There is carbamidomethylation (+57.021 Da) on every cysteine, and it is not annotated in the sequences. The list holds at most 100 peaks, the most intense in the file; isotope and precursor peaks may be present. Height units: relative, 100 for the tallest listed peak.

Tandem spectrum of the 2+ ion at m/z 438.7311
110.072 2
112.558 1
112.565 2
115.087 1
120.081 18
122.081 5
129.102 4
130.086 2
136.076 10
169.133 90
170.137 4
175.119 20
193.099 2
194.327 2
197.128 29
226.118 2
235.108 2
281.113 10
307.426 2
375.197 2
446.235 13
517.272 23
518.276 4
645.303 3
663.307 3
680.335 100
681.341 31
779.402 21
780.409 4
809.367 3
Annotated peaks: y1 +R = 175.119 | y3 +AE = 375.197 | y4 +A = 446.235 | y5 +A = 517.272 | y6 +Y = 680.335 | y7 +V = 779.402 | b2 +PV = 197.128 | y6-NH3 = 663.307 | a2 = 169.133 | int. YA = 235.108 | imm(Y) = 136.076 | a2 13C = 170.137 | y5 13C = 518.276 | y6 13C = 681.341 | y7 13C = 780.409
Proposed sequence: PVYAAAER [almost certain]
Modified residues: none; Formula: C39H61N11O12; Mass error: -2.8 ppm; Explained intensity: 86%; Taxon: Homo sapiens; Precursor neutral mass: 875.448 Da; Order taken from the database: A6-E7

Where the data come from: Taxonomy: Homo sapiens. Note that fragmentation was by HCD.